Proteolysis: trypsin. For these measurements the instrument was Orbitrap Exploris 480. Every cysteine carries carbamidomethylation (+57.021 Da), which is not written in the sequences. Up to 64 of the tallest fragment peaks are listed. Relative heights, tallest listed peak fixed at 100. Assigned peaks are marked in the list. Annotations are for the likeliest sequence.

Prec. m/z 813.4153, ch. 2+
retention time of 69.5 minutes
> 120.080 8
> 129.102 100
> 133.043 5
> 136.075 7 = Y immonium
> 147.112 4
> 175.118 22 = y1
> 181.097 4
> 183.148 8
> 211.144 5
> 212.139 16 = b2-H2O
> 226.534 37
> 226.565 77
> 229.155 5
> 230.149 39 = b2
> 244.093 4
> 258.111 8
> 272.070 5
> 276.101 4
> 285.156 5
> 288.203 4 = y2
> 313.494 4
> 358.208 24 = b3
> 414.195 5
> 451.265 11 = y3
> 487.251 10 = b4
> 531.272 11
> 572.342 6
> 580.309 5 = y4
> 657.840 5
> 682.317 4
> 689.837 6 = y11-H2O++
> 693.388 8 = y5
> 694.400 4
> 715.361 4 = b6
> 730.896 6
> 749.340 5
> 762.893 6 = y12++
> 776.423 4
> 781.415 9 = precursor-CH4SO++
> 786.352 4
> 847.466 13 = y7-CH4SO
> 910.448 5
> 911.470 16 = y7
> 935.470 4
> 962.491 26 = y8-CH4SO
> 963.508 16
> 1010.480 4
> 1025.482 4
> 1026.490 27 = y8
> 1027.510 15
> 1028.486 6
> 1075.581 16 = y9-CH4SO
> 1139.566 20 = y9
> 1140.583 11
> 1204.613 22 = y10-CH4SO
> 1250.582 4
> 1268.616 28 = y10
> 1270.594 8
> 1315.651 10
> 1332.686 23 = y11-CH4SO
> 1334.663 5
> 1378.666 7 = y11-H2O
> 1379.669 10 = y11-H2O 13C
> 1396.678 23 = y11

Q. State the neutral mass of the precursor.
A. (m/z − 1.00728) × 2 = 1624.816 Da.

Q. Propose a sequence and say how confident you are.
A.
- TKQEIDAM(+15.99)IEYIR, very high

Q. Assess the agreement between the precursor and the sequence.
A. m/z (calc) = 813.4138; error = +1.8 ppm.

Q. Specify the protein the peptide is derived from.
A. L-lysine 2,3-aminomutase (Ferpe_0541, H9UAY6), residues 148 to 160.